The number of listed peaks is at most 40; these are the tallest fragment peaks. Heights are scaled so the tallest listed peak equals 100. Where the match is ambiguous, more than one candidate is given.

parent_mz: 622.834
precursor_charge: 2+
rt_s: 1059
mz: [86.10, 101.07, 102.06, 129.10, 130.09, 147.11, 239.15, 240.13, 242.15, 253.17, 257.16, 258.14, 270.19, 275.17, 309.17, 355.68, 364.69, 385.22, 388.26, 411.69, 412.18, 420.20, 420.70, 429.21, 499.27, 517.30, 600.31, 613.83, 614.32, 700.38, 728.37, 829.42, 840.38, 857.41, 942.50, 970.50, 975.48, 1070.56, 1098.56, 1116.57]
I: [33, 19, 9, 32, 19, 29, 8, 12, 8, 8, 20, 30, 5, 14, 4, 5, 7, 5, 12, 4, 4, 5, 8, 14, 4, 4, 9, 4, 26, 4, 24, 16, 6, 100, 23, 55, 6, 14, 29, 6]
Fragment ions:
mz,ion
147.11,y(1)
275.17,y(2)
388.26,y(3)
517.30,y(4)
975.48,y(8)
270.19,b(2)
385.22,b(3)
499.27,b(4)
600.31,b(5)
728.37,b(6)
364.69,b(6)++
857.41,b(7)
429.21,b(7)++
970.50,b(8)
1098.56,b(9)
129.10,y(1)-H2O
130.09,y(1)-NH3
257.16,y(2)-H2O
258.14,y(2)-NH3
253.17,b(2)-NH3
355.68,b(6)-H2O++
840.38,b(7)-NH3
420.20,b(7)-H2O++
420.70,b(7)-NH3++
700.38,a(6)
829.42,a(7)
942.50,a(8)
1070.56,a(9)
613.83,precursor-H2O++
614.32,precursor-NH3++
242.15,int LQ
86.10,L/I immonium
101.07,Q immonium
102.06,E immonium
Call: LRDNTQELQK (very strong)
Modified residues: none; Molecular formula: C51H89N17O19; Cleavages seen: 8 of 9; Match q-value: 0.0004

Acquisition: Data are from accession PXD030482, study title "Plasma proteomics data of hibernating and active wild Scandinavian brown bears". Sample: Ursus arctos arctos. Digested with trypsin. Tandem mass spectra were obtained on Q Exactive HF by means of HCD fragmentation.